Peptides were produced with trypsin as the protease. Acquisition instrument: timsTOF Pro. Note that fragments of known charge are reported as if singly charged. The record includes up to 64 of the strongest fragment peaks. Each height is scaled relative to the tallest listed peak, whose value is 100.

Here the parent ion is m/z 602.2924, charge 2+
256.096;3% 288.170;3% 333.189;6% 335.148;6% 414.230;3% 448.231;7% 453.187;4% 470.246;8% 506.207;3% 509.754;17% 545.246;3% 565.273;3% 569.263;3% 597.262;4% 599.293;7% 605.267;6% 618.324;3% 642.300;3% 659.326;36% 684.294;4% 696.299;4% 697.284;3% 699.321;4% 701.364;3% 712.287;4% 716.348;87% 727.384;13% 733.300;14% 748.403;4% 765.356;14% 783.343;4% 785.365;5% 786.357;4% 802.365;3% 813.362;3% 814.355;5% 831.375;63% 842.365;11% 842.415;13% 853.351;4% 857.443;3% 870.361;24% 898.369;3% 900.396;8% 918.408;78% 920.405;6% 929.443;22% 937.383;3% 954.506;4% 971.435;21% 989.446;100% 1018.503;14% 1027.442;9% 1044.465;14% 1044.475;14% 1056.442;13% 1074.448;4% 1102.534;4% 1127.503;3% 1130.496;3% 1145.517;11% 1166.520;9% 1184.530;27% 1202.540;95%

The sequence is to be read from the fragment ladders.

Precursor: m/z 602.2924; charge: 2+; neutral mass: 1202.570 Da.

Start at 19.018 (water plus a proton) and follow the y series from the C-terminus:
y2 335.148: +316.130 = a gap (could be C(+57.02) + R, in either order)
y3 448.231: +113.083 = L/I
y5 659.326: +211.095 = a gap (could be N + P, in either order)
y6 716.348: +57.022 = G
y7 831.375: +115.027 = perhaps D
y8 918.408: +87.033 = S
y9 989.446: +71.038 = A
y10 1102.534: +113.088 = L/I
What is left from the last y ion to MH+: 101.04 = T

b ladder as read from the N-terminus, with a proton (1.007) as the base:
b? 545.246: +544.239 = a gap, left open
b? 642.300: +97.054 = P

From b 642.300, y 448.231 and the neutral mass: 114.05 = N

The steps fix TLAS<gap 115.027>GPNL<gap 316.130>, where a mass stands for residues that they leave open. L stands for leucine or isoleucine, which have the same mass.

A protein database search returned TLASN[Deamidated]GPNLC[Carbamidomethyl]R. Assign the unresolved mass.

- N[Deamidated]: calculated 115.027, observed 115.027
- C[Carbamidomethyl]R: calculated 316.132, observed 316.130
Total: 1202.571 Da calculated, 1202.570 Da from the precursor.

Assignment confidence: confident
Ions assigned: 335.148 is y2; 448.231 is y3; 545.246 is b6; 642.300 is b7; 659.326 is y5; 699.321 is y6-NH3; 716.348 is y6; 814.355 is y7-NH3; 831.375 is y7; 900.396 is y8-H2O; 918.408 is y8; 971.435 is y9-H2O; 989.446 is y9; 1102.534 is y10